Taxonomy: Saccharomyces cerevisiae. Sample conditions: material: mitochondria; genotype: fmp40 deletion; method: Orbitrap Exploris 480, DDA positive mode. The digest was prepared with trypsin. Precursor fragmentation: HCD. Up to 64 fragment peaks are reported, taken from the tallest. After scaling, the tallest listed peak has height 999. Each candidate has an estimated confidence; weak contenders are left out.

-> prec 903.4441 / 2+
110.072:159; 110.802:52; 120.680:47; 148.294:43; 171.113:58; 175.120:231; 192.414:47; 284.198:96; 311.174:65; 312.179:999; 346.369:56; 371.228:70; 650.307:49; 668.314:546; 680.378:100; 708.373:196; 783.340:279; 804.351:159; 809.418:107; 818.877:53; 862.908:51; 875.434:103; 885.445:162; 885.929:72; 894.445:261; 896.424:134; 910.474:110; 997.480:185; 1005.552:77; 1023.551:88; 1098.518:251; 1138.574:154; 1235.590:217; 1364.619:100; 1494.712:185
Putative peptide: GLLSAEHTTLN(deam)GSPDHR (confidence 99%)
Mods: deamidation on N11
Calculated monoisotopic mass: 1804.8704 Da
Mass error: +1.8 ppm
Explained intensity: 84%
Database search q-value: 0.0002
Observed mass: 1804.874 Da
Fragment assignments:
  110.072 immonium H
  171.113 b2+
  175.120 y1+
  284.198 b3+
  312.179 y2+
  371.228 b4+
  650.307 y6-H2O+
  668.314 y6+
  680.378 a7+
  708.373 b7+
  783.340 y7+
  809.418 b8+
  894.445 parent-H2O++
  896.424 y8+
  910.474 b9+
  997.480 y9+
  1005.552 b10-H2O+
  1023.551 b10+
  1098.518 y10+
  1138.574 b11+
  1235.590 y11+
  1364.619 y12+
  1494.712 b15+